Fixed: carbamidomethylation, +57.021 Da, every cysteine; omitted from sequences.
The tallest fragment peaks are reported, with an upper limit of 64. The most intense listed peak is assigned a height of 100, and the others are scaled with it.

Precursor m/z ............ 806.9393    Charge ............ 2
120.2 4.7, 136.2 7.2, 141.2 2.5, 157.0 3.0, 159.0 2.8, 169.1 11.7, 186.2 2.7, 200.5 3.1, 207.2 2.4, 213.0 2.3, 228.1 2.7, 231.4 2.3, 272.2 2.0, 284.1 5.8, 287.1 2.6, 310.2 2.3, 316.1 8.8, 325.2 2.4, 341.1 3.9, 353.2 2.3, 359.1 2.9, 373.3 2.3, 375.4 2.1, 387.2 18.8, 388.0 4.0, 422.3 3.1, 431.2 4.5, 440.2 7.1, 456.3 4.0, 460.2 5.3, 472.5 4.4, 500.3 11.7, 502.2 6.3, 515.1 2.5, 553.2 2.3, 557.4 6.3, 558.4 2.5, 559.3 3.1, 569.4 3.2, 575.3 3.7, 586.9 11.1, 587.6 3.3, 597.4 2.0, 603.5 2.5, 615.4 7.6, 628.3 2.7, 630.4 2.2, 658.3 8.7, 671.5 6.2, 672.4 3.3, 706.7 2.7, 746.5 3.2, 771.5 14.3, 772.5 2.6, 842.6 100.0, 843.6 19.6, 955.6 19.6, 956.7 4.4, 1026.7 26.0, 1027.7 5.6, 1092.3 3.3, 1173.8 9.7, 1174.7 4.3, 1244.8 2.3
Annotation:
- 460.2: y4
- 575.3: y5 +D
- 842.6: y8 +PGL
- 955.6: y9 +L
- 1026.7: y10 +A
- 1173.8: y11 +F
- 1244.8: y12 +A
- 272.2: b3 +GVD
- 440.2: b5 +PA
- 658.3: b7 +FA
- 771.5: b8 +L
- 557.4: y5-H2O
- 422.3: b5-H2O
- 569.4: b6-H2O
- 341.1: a4
- 559.3: a6
- 630.4: a7
- 120.2: immonium F
- 772.5: b8 isotope
- 843.6: y8 isotope
- 956.7: y9 isotope
- 1027.7: y10 isotope
- 1174.7: y11 isotope
Rank 1: GVDPAFALPGLDLATR
Confidence in the match: firm
Also possible: nothing close
Theoretical neutral mass: 1611.8621 Da; Precursor error: +1.2 ppm; Intensity explained: 59%; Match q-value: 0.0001; Taxon: Methylorubrum extorquens; Order not fixed by the main ion series: G1-D3, P9-L11, L13-R16

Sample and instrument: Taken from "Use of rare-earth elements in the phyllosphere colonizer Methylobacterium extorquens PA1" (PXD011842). Sample organism: Methylorubrum extorquens PA1. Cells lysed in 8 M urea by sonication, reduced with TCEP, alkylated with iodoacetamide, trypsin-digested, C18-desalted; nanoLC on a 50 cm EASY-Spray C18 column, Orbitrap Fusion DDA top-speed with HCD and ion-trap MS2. Sample conditions: strain: PA1; material: bacterial cells. Protease for the digest: trypsin. Fragment spectra were generated by HCD and measured on Orbitrap Fusion. Fragment masses are of low resolution, good to about 0.5 m/z.